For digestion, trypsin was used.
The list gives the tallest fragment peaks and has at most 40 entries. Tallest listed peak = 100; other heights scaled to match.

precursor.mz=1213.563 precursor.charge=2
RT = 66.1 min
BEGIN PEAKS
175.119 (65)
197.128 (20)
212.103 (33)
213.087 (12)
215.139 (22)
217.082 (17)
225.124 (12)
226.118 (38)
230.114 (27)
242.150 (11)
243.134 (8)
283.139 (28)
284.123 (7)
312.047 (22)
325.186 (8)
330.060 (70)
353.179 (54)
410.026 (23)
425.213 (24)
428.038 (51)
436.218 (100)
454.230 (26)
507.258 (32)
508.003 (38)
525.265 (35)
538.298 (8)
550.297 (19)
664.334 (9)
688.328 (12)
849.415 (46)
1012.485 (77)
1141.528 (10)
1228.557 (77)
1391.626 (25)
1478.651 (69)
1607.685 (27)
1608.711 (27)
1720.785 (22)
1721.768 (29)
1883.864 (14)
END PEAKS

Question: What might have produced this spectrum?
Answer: EIQTAYLESYSEYGQNIFDR, 0.99

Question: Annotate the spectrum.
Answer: y1 (175.119) | int QT-H2O (212.103) | a2 (215.139) | int ES (217.082) | b2-H2O (225.124) | int QT (230.114) | int IQ (242.150) | b2 (243.134) | b3-H2O (353.179) | b4-H2O (454.230) | b5-H2O (525.265) | y4 (550.297) | y5 (664.334) | b6-H2O (688.328) | y7 (849.415) | y8 (1012.485) | y9 (1141.528) | y10 (1228.557) | y11 (1391.626) | y12 (1478.651) | y13 (1607.685) | y14 (1720.785) | y15 (1883.864)

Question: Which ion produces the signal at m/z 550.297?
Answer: m/z 550.297 = y4; the last 4 residues (IFDR), charge 1+.

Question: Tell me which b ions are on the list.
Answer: b2.

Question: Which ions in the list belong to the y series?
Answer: y1, y4, y5, y7, y8, y9, y10, y11, y12, y13, y14 and y15.